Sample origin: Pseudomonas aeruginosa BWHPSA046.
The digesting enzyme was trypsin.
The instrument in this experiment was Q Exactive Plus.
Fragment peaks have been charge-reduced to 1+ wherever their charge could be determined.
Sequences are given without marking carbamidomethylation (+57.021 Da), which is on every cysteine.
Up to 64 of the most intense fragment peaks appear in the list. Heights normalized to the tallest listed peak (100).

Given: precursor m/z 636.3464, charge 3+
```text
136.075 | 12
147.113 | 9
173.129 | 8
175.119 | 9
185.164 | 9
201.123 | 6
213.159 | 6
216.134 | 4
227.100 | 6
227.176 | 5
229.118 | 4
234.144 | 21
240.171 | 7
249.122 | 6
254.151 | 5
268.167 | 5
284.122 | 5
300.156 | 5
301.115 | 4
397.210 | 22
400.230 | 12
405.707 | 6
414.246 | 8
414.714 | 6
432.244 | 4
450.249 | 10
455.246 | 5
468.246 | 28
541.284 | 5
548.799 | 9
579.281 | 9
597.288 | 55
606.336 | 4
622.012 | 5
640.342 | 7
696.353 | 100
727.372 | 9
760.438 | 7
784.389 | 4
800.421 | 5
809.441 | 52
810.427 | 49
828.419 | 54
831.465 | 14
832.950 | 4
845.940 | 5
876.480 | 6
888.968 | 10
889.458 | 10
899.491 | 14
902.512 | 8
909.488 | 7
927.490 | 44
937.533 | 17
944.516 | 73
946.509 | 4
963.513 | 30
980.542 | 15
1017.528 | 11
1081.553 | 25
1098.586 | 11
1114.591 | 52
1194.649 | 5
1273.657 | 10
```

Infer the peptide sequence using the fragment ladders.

The precursor appears at m/z 636.3464 with charge 3+; its neutral mass is 1906.017 Da.

In the y series, reading runs from the C-terminus and begins at water plus a proton (19.018):
y1 147.113: +128.095 = K
y2 234.144: +87.031 = S
y3 397.210: +163.066 = Y
y4 468.246: +71.036 = A
y5 597.288: +129.042 = E
y6 696.353: +99.065 = V
y7 809.441: +113.088 = L/I
y8 980.542: +171.101 = K(+43.01)
Between the last y ion and the whole peptide (MH+): 926.48 = a gap, not read here

b ions: N-terminus first, starting mass one proton (1.007):
b2 201.123: +200.116 = a gap that could be L/I + S, or T + V
b4 414.246: +213.123 = a gap that could be G + R, or N + V
b6 640.342: +226.096 = a gap that could be E + P
b7 727.372: +87.030 = S
b8 828.419: +101.047 = T
b9 927.490: +99.071 = V
b10 1098.586: +171.096 = K(+43.01)

That gives <200.116><213.123><226.096>STVK(+43.01)LVEAYSK; these steps do not settle the rest. L stands for leucine or isoleucine, which have the same mass.

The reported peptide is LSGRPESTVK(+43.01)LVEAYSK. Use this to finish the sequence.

200.116: LS, 200.116 by calculation
213.123: GR, 213.123 by calculation
226.096: PE, 226.095 by calculation
Whole peptide: calculated 1906.016 Da, measured 1906.017.

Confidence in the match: 0.90
Matched peaks: 696.353 y6, 597.288 y5, 828.419 b8, 809.441 y7, 927.490 b9, 963.513 y8-NH3, 468.246 y4, 1081.553 b10-NH3, 397.210 y3, 234.144 y2, 980.542 y8, 899.491 a9, 136.075 imm Y, 1098.586 b10, 888.968 y16-NH3^2, 727.372 b7, 147.113 y1, 579.281 y5-H2O, 185.164 internal LV-CO, 173.129 a2, 414.246 b4, 909.488 b9-H2O, 640.342 b6, 201.123 b2, 213.159 internal LV, 414.714 b8^2, 405.707 b8-H2O^2, 227.100 internal PE, 800.421 a8, 1194.649 b11-NH3, 455.246 b9-H2O^2, 300.156 internal VEA, 541.284 b10-NH3^2, 229.118 internal VE, 606.336 b11^2, 216.134 y2-H2O